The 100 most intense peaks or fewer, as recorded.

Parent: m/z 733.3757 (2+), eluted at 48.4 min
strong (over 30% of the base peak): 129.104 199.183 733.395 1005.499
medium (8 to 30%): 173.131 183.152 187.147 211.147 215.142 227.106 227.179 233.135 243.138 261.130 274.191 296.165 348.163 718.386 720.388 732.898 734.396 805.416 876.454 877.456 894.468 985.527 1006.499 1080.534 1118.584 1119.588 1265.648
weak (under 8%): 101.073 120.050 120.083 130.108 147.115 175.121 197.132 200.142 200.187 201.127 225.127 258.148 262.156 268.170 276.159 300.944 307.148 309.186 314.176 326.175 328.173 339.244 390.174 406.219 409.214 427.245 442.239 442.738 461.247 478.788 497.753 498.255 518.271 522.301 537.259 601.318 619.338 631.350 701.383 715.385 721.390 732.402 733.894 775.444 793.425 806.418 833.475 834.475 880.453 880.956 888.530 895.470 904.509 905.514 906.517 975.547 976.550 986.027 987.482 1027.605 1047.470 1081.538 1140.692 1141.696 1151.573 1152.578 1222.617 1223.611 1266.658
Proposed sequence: SLM(ox)IEASSIEDVR
Estimated probability: 99%
Modified residues: oxidation on M3
Chemical formula: C60H104N16O24S
Calculated mass: 1464.7130 Da
Organism: Brochothrix thermosphacta
Neutral mass: 1464.737 Da
Residues whose order the peaks leave open: S1-L2, I9-D11
Peak labels: {"175.121": "y1 +R", "274.191": "y2 +V", "631.350": "y5 +IED", "718.386": "y6 +S", "805.416": "y7 +S", "876.454": "y8 +A", "1005.499": "y9 +E", "1118.584": "y10 +I", "201.127": "b2 +SL", "348.163": "b3 +M(ox)", "461.247": "b4 +I", "987.482": "y9-18", "173.131": "a2", "296.165": "IEA-18 internal", "314.176": "IEA internal", "390.174": "M(ox)IE internal", "806.418": "y7 M+1", "877.456": "y8 M+1", "1006.499": "y9 M+1", "1119.588": "y10 M+1"}

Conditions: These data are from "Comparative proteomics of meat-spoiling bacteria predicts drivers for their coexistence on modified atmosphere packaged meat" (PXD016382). Cleaved with trypsin. Spectra from Q Exactive HF-X, fragmentation method HCD.